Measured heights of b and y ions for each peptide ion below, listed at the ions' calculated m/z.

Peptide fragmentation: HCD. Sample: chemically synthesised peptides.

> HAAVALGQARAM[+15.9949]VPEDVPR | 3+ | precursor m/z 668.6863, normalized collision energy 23
(209.103, 50.0) b2
(371.240, 25.0) y3
(379.209, 25.0) b4
(721.364, 25.0) y13²⁺
(777.906, 12.5) y14²⁺
(813.425, 37.5) y15²⁺
(817.409, 25.0) b16²⁺
(862.959, 25.0) y16²⁺
(898.478, 100.0) y17²⁺
(933.996, 25.0) y18²⁺

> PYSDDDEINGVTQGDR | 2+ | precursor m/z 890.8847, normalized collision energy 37
(175.119, 91.0) y1
(261.123, 53.0) b2
(347.167, 31.0) y3
(348.155, 29.0) b3
(463.182, 24.0) b4
(475.226, 16.0) y4
(576.274, 55.0) y5
(578.209, 28.0) b5
(675.342, 16.0) y6
(693.236, 19.0) b6
(732.363, 66.0) y7
(846.406, 100.0) y8
(959.490, 68.0) y9
(1088.533, 60.0) y10
(1203.560, 52.0) y11
(1318.587, 44.0) y12
(1433.614, 25.0) y13
(1520.646, 86.0) y14
(1683.709, 20.0) y15

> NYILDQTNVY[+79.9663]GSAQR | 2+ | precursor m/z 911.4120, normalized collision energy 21
(175.119, 9.0) y1
(278.114, 44.0) b2
(303.178, 10.0) y2
(374.215, 14.0) y3
(391.198, 100.0) b3
(504.282, 35.0) b4
(518.268, 37.0) y5
(619.309, 22.0) b5
(659.775, 5.0) y11²⁺
(716.317, 36.0) y12²⁺
(747.367, 19.0) b6
(761.298, 74.0) y6
(772.859, 69.0) y13²⁺
(848.415, 20.0) b7
(854.391, 14.0) y14²⁺
(860.366, 21.0) y7
(962.458, 5.0) b8
(974.409, 53.0) y8
(1061.526, 38.0) b9
(1075.457, 52.0) y9
(1203.515, 14.0) y10
(1304.556, 16.0) b10
(1318.542, 85.0) y11
(1431.626, 70.0) y12
(1544.710, 6.0) y13

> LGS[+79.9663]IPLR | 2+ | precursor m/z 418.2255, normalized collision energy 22
(171.113, 18.0) b2
(175.119, 9.0) y1
(288.203, 3.0) y2
(338.111, 8.0) b3
(385.256, 100.0) y3
(498.340, 9.0) y4
(665.338, 14.0) y5
(722.360, 23.0) y6

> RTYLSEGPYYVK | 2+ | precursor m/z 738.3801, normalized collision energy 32
(147.113, 42.0) y1
(246.181, 32.0) y2
(404.203, 13.0) b7²⁺
(409.245, 14.0) y3
(452.730, 21.0) b8²⁺
(534.303, 6.0) b4
(621.336, 10.0) b5
(726.382, 8.0) y6
(750.378, 27.0) b6
(807.400, 97.0) b7
(904.452, 6.0) b8
(1067.516, 100.0) b9
(1230.579, 45.0) b10
(1329.647, 12.0) b11

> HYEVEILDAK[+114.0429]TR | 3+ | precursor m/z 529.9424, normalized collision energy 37
(175.119, 14.0) y1
(265.124, 1.0) b4²⁺
(276.167, 11.0) y2
(295.174, 2.0) y4²⁺
(301.130, 30.0) b2
(430.172, 20.0) b3
(500.243, 4.0) b8²⁺
(518.305, 16.0) y3
(529.241, 31.0) b4
(589.342, 49.0) y4
(658.283, 78.0) b5
(704.369, 100.0) y5
(771.367, 23.0) b6
(817.453, 33.0) y6
(930.537, 4.0) y7
(999.478, 2.0) b8

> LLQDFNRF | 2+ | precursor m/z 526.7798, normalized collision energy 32
(227.175, 14.0) b2
(292.153, 2.0) y4²⁺
(322.187, 4.0) y2
(355.234, 2.0) b3
(413.696, 3.0) y6²⁺
(436.230, 12.0) y3
(470.238, 2.0) y7²⁺
(583.299, 33.0) y4
(698.326, 49.0) y5
(826.384, 100.0) y6
(939.468, 19.0) y7

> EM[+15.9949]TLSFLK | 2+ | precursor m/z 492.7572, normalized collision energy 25
(147.113, 26.0) y1
(260.197, 17.0) y2
(277.085, 9.0) b2
(354.718, 2.0) y6²⁺
(378.133, 2.0) b3
(407.265, 21.0) y3
(428.236, 5.0) y7²⁺
(494.297, 100.0) y4
(607.381, 29.0) y5
(708.429, 75.0) y6
(855.464, 2.0) y7

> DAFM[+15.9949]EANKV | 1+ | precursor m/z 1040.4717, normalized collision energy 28
(246.181, 20.0) y2
(334.140, 54.0) b3
(360.224, 67.0) y3
(431.261, 70.0) y4
(481.175, 82.0) b4
(560.304, 43.0) y5
(610.218, 89.0) b5
(681.255, 100.0) b6
(707.339, 47.0) y6
(795.298, 31.0) b7
(854.408, 22.0) y7
(925.445, 35.0) y8

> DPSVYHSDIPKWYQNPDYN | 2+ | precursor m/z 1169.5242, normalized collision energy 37
(133.061, 12.0) y1
(213.087, 100.0) b2
(296.124, 37.0) y2
(300.119, 41.0) b3
(399.187, 13.0) b4
(411.151, 6.0) y3
(508.204, 49.0) y4
(562.251, 19.0) b5
(622.247, 5.0) y5
(699.310, 19.0) b6
(786.342, 62.0) b7
(901.369, 44.0) b8
(1014.453, 36.0) b9
(1324.596, 4.0) y10

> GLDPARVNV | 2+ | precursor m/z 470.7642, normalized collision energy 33
(118.086, 2.0) y1
(171.113, 26.0) b2
(232.129, 2.0) y2
(286.140, 8.0) b3
(328.198, 24.0) y6²⁺
(487.299, 3.0) y4
(558.336, 13.0) y5
(610.331, 2.0) b6
(655.389, 100.0) y6
(770.416, 23.0) y7
(823.442, 2.0) b8

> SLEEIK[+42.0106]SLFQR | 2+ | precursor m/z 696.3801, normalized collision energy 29
(175.119, 17.0) y1
(201.123, 50.0) b2
(303.178, 15.0) y2
(330.166, 21.0) b3
(410.737, 9.0) y6²⁺
(450.246, 54.0) y3
(459.209, 29.0) b4
(467.279, 9.0) y7²⁺
(563.330, 32.0) y4
(572.293, 12.0) b5
(596.322, 9.0) y9²⁺
(650.362, 100.0) y5
(742.398, 5.0) b6
(820.468, 94.0) y6
(829.430, 3.0) b7
(933.552, 49.0) y7
(1062.594, 57.0) y8
(1191.637, 46.0) y9